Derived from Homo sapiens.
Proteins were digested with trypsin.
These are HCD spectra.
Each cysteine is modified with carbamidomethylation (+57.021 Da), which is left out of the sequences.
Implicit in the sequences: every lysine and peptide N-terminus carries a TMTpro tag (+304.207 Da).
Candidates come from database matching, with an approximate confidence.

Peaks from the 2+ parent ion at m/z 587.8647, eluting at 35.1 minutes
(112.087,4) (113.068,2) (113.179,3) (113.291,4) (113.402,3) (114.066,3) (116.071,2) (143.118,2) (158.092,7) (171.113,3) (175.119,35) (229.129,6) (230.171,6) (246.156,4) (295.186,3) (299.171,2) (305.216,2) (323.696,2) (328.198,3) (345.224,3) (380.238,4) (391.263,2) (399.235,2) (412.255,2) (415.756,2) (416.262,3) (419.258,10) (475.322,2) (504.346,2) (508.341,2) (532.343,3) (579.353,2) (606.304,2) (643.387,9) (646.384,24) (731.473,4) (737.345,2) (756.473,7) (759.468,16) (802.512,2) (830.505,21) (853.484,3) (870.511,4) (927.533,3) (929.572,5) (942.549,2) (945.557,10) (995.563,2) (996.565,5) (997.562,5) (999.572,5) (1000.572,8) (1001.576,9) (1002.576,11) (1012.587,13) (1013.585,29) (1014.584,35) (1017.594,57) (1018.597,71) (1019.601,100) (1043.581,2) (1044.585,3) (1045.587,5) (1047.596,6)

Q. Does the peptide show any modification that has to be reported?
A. No modification to report.

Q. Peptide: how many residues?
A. Its length is 9 residues.

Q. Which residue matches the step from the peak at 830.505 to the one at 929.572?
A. Difference 99.067, in line with valine (V) (residue mass 99.068).

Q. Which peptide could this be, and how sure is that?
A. NLGGLAVAR
Assignment confidence: 0.99
Also possible: none found

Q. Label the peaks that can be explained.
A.
175.119: y1
646.384: b4
830.505: b6
759.468: b5
419.258: b1
643.387: y7
756.473: y8
158.092: y1-NH3
229.129: y2-NH3
929.572: b7
246.156: y2
112.087: imm. R-NH3
731.473: a5
328.198: y3-NH3
532.343: b2
416.262: y4
345.224: y3
504.346: a2
579.353: precursor-NH3 2+
305.216: tag ion
299.171: internal GGLA
391.263: a1
802.512: a6
399.235: y4-NH3

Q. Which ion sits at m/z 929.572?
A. The ion b7 gives the peak at m/z 929.572; it corresponds to the first 7 residues (NLGGLAV), charge 1+.

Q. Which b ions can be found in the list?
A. b1, b2, b4, b5, b6 and b7.